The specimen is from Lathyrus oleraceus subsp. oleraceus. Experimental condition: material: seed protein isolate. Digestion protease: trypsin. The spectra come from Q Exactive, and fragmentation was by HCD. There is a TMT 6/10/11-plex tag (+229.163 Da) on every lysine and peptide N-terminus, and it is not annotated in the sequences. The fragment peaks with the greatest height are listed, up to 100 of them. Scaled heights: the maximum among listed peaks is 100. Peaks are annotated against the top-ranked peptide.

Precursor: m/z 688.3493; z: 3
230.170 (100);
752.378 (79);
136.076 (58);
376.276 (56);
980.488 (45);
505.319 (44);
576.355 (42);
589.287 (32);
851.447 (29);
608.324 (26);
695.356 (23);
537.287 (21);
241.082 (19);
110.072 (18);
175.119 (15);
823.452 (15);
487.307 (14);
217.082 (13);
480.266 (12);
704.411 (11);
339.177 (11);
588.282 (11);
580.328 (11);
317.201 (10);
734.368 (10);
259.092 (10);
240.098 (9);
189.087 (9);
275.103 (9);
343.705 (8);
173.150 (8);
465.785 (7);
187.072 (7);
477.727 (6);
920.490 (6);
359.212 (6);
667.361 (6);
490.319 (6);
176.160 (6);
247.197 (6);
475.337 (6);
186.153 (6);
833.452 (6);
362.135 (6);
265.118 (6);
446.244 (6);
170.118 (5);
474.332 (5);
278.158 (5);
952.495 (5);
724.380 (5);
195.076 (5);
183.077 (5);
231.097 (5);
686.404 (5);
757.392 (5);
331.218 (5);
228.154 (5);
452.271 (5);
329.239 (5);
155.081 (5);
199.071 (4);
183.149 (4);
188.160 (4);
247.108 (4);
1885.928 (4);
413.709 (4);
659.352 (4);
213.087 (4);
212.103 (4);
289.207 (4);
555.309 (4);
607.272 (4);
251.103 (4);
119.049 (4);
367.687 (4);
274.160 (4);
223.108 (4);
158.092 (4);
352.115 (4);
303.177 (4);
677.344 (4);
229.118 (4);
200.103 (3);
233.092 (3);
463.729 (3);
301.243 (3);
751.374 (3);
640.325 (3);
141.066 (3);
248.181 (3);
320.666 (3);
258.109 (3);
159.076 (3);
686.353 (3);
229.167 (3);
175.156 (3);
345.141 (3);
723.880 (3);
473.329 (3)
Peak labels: y1+ +K = 376.276, y2+ +E = 505.319, y3+ +A = 576.355, y4+ +Q = 704.411, y5+ +E = 833.452, y6+ +S = 920.490, b1+ +S = 317.201, b2+ +Y = 480.266, b3+ +G = 537.287, b4+ +A = 608.324, b5+ +S = 695.356, b6+ +G = 752.378, b7+ +V = 851.447, b8+ +E = 980.488, y2-H2O+ = 487.307, y4-H2O+ = 686.404, y4-H2O++ = 343.705, b5-H2O+ = 677.344, b6-H2O+ = 734.368, a1+ = 289.207, a2+ = 452.271, a4+ = 580.328, a5+ = 667.361, a6+ = 724.380, a7+ = 823.452, a8+ = 952.495, internal AS-H2O = 141.066, internal AS = 159.076, internal SE-CO = 189.087, internal SE-H2O = 199.071, internal QA = 200.103, internal SE = 217.082, internal YS-CO = 223.108, internal VE = 229.118, internal YS-H2O = 233.092, internal EQ-H2O = 240.098, internal YS = 251.103, internal EQ = 258.109, internal SEQ = 345.141, imm Y = 136.076, intact tag = 230.170
Best hit: SYGASGVEYSEQAEK
Match probability: 99%
Monoisotopic mass: 2062.0261 Da
Precursor mass error: +0.0 ppm
Explained intensity: 67%
Cleavages seen: 14 of 14
Species: Pisum sativum
Residues whose order the peaks leave open: none